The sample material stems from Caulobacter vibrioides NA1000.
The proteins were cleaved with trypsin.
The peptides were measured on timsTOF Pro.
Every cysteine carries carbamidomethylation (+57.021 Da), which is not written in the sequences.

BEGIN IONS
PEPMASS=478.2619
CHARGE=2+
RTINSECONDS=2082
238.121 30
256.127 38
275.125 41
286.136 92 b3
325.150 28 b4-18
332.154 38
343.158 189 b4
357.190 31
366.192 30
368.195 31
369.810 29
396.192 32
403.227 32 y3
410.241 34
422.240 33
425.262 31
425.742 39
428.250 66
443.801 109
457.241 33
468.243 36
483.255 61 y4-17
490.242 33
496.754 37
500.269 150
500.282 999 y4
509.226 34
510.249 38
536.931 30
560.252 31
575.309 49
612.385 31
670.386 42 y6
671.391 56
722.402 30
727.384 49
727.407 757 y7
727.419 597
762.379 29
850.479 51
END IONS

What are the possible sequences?
DLGGIPLDR
Conf.: near certain, 99%

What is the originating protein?
1-acyl-sn-glycerol-3-phosphate acyltransferase (CCNA_01977, A0A0H3C8N9), residues 79 to 87.